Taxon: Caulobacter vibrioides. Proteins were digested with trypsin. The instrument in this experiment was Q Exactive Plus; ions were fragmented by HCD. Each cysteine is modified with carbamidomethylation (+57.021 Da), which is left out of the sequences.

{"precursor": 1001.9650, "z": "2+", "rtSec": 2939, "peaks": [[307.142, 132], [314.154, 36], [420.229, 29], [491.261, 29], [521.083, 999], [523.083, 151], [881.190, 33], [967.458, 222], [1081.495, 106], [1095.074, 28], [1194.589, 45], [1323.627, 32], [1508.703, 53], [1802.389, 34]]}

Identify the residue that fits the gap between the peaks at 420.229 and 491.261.
Gap: 71.032 | Match: alanine (A) | Residue mass: 71.037

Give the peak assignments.
y2 307.14; y3 420.23; y4 491.26; y8 967.46; y9 1081.50; y10 1194.59; y11 1323.63; y13 1508.70; b3-H2O 314.15

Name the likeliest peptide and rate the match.
1. LSMYGQELNPESYAICK (near certain, 99%)

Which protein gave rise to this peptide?
site-specific DNA-methyltransferase (adenine-specific) (CCNA_00656, A0A0H3C6A9), residues 233 to 249.

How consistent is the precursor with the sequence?
Theory gives m/z 1001.9661; the error is then -1.1 ppm.

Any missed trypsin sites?
Missed sites: 0.